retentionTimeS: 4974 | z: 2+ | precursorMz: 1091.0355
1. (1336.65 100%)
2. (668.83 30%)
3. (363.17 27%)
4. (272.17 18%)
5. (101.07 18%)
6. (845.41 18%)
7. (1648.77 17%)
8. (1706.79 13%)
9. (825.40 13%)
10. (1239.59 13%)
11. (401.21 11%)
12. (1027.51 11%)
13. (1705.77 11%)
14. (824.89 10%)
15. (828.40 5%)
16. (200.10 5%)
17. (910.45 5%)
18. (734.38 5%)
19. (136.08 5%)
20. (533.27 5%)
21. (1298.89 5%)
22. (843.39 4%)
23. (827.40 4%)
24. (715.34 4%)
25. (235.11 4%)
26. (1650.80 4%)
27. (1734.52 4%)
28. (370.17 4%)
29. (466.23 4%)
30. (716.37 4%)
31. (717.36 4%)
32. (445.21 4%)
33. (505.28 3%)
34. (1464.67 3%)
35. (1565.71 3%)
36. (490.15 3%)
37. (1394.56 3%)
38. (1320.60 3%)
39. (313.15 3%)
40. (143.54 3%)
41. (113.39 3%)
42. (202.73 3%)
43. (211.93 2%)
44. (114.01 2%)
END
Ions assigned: 272.17 = y2 +PR, 401.21 = y3 +E, 715.34 = y6 +AQD, 843.39 = y7 +Q, 1027.51 = y9 +LA, 1239.59 = y11 +PD, 1336.65 = y12 +P, 668.83 = y12²⁺, 1648.77 = y15 +PSQ, 824.89 = y15²⁺, 235.11 = b2 +YA, 363.17 = b3 +Q, 533.27 = b5 +LG, 717.36 = b7 +PS, 845.41 = b8 +Q, 825.40 = y7-H2O, 827.40 = b8-H2O, 828.40 = b8-NH3, 505.28 = a5, 200.10 = int(AQ), 313.15 = int(PSQ), 370.17 = int(GPSQ), 101.07 = imm. Q, 136.08 = imm. Y
Peptide: YAQLGPSQPPDLAQAQDEPR
ID confidence: 99%
Mods: none | Elemental formula: C94H145N27O33 | Error: +3.0 ppm | Intensity explained: 79% | From protein: Transcriptional activator protein Pur-alpha (PURA, Q00577) | Position in protein: 121-140 | Taxon: Homo sapiens | Neutral mass: 2180.056 Da

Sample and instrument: Source species: Homo sapiens. The sample: method: Q Exactive, LC-MS/MS. Fragmentation technique: HCD.